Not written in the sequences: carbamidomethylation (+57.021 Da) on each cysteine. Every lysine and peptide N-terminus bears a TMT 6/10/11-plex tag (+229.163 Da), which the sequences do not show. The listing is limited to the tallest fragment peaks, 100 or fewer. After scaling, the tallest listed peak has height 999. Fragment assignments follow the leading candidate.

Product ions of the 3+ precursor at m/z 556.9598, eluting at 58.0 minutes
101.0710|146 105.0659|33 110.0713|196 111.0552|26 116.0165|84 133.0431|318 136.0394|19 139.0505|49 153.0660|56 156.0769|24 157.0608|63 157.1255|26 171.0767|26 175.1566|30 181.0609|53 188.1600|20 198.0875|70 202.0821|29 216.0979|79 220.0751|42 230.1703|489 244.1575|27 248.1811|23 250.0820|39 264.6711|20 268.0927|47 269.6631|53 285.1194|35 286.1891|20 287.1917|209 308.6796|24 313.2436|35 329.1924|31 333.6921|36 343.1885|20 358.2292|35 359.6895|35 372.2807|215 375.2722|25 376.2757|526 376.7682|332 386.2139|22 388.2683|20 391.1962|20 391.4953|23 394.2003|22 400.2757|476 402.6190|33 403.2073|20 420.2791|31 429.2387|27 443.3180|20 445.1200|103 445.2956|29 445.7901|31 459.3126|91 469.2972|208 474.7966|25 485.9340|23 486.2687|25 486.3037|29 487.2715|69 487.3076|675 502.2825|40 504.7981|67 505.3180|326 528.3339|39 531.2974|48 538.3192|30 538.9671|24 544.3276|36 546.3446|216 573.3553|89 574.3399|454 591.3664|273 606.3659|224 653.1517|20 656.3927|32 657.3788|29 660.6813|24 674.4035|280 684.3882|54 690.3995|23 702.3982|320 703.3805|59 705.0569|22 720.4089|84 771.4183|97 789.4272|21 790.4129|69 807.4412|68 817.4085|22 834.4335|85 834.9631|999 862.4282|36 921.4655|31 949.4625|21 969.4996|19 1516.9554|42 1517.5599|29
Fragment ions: 376.28 [y1+ +K], 505.32 [y2+ +E], 606.37 [y3+ +T], 720.41 [y4+ +N], 807.44 [y5+ +S], 287.19 [b1+ +G], 400.28 [b2+ +L], 487.31 [b3+ +S], 574.34 [b4+ +S], 702.40 [b5+ +Q], 862.43 [b6+ +C], 949.46 [b7+ +S], 244.16 [y2-H2O++], 703.38 [y4-NH3+], 789.43 [y5-H2O+], 790.41 [y5-NH3+], 469.30 [b3-H2O+], 684.39 [b5-H2O+], 372.28 [a2+], 459.31 [a3+], 546.34 [a4+], 674.40 [a5+], 834.43 [a6+], 921.47 [a7+], 198.09 [internal SQ-H2O], 202.08 [internal SN], 216.10 [internal SQ], 101.07 [Q immonium], 133.04 [C(cam) immonium], 230.17 [intact tag]
Putative peptide: GLSSQCSNTEK - secure
Modified residues: only the fixed ones
Monoisotopic mass: 1667.8554 Da
Mass error: +1.3 ppm
From protein: Semenogelin-2 (SEMG2, Q02383)
Position in protein: 154-164
Organism: Homo sapiens
Precursor neutral mass: 1667.858 Da
Residues the ladder does not order: none

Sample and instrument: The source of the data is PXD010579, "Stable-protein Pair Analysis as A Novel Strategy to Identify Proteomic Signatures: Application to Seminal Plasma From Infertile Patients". This sample is of Homo sapiens origin. Cell-free seminal plasma; reduction with TCEP, alkylation with IAA, acetone precipitation, trypsin digestion; TMT 10-plex labelling, C18 clean-up; nano-LC C18 320 min gradient on LTQ-Orbitrap Velos, positive mode, top-50 HCD MS2. Experimental condition: material: seminal plasma. For digestion, trypsin was used. How were the spectra acquired? On LTQ Orbitrap Velos, using HCD.